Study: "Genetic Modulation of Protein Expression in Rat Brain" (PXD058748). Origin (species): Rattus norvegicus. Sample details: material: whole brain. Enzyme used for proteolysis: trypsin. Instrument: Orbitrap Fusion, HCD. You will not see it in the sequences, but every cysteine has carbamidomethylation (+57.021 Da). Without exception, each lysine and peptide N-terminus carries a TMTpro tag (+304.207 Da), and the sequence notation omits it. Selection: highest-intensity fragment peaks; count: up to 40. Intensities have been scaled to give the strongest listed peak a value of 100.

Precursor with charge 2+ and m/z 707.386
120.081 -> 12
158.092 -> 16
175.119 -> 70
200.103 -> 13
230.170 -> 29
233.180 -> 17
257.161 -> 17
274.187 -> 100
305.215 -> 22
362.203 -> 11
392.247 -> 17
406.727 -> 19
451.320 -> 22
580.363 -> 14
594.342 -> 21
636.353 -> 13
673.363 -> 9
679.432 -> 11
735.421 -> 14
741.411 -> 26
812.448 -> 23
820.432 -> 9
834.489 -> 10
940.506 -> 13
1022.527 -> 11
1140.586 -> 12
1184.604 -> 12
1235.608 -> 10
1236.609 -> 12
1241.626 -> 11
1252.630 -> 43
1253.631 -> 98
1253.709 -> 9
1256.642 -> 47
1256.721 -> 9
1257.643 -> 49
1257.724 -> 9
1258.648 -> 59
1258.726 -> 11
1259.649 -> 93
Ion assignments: 120.081 imm(F); 158.092 y1-NH3+; 175.119 y1+; 257.161 y2-NH3+; 274.187 y2+; 305.215 intact tag; 392.247 b1+; 594.342 b3+; 673.363 y6+; 741.411 b4+; 812.448 b5+; 820.432 y7+; 940.506 b6+; 1022.527 y9+; 1140.586 b8+
First choice: STTFAQAEVR
Reliability: 99%
Mods: only the fixed ones
Monoisotopic mass: 1412.7584 Da
Cleavages seen: 7 of 9
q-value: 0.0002
Protein's organism: Rattus norvegicus
Apparently also in the isolation window: TETVVEK (2+, m/z 707.43): 451.320 y1+; 580.363 y2+; 636.353 b3+; 679.432 y3+; 735.421 b4+; 834.489 b5+